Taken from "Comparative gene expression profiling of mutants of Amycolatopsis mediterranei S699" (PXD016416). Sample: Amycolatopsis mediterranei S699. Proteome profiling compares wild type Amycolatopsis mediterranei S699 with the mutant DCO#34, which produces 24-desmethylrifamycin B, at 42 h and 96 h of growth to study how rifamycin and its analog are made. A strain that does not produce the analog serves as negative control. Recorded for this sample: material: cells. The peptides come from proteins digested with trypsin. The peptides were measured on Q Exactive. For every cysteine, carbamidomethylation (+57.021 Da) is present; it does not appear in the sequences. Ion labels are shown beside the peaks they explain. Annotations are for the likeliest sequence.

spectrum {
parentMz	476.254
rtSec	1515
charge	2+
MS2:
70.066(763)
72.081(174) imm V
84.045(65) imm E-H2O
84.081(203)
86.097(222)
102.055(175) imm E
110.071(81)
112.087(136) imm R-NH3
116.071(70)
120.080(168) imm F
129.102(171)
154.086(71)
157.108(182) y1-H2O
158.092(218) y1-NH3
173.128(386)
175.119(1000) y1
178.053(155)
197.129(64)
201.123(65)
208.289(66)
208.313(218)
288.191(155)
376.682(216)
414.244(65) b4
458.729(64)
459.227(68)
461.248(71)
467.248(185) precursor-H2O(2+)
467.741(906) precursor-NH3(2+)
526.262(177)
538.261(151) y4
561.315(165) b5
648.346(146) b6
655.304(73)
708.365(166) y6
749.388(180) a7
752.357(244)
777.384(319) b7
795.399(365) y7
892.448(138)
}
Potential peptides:
- RSAVFSER	secure
Modified residues: none
Theoretical neutral mass: 950.4934 Da
Bonds covered: 6 of 7
Protein match: DNA repair ATPase (RAM_12125, A0A9R0NUP5)
Taxon: Amycolatopsis mediterranei
Order not fixed by the main ion series: A3-V4